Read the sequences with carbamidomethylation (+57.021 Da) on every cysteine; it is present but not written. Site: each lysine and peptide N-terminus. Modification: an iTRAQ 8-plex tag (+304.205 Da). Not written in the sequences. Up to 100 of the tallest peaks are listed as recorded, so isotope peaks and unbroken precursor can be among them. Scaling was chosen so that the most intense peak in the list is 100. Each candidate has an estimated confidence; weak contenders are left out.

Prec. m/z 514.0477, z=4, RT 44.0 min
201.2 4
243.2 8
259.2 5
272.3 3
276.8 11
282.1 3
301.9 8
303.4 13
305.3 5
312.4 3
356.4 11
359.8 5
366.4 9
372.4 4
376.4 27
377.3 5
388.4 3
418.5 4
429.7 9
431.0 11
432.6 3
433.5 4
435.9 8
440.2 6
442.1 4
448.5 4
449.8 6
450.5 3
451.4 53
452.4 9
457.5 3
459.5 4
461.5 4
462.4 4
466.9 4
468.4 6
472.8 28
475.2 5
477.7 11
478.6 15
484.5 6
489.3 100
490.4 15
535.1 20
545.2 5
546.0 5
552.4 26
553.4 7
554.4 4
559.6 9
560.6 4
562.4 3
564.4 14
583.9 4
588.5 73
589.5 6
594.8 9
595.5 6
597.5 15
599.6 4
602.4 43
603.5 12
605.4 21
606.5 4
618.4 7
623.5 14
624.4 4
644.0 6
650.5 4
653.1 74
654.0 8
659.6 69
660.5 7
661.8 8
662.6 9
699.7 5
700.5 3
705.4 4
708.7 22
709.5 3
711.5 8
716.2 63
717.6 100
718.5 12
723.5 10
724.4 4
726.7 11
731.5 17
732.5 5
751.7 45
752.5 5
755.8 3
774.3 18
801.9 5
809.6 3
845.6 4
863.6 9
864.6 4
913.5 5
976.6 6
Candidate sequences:
#1 AIIEEGDREIATK	99%
Modified residues: only the fixed ones; Elemental formula: C75[13C]14H153N23[15N]2O29; Monoisotopic mass: 2052.1676 Da; Precursor mass error: -2.9 ppm; From protein: DnaJ heat shock protein family (Hsp40) member C13 (Dnajc13, A0A8I6AFJ7)
Explained peaks:
| m/z | ion |
|---|---|
| 451.4 | y1 |
| 552.4 | y2 |
| 276.8 | y2^2 |
| 623.5 | y3 |
| 597.5 | y8^2 |
| 726.7 | y10^2 |
| 376.4 | b1 |
| 489.3 | b2 |
| 602.4 | b3 |
| 731.5 | b4 |
| 594.8 | b8^2 |
| 659.6 | b9^2 |
| 716.2 | b10^2 |
| 751.7 | b11^2 |
| 605.4 | y3-H2O |
| 588.5 | y8-H2O^2 |
| 653.1 | y9-H2O^2 |
| 717.6 | y10-H2O^2 |
| 377.3 | b1 iso1 |
| 452.4 | y1 iso1 |
| 490.4 | b2 iso1 |
| 553.4 | y2 iso1 |
| 603.5 | b3 iso1 |
| 624.4 | y3 iso1 |
| 732.5 | b4 iso1 |

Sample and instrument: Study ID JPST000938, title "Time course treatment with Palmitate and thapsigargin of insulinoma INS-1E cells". Taxon: Rattus rattus. Conditions of this sample: material: INS-1E insulinoma cells; strain: INS-1E. enzyme=trypsin. The measurements used LTQ Orbitrap Velos as the mass spectrometer and CID for fragmentation. Fragment m/z values are accurate only to about 0.5.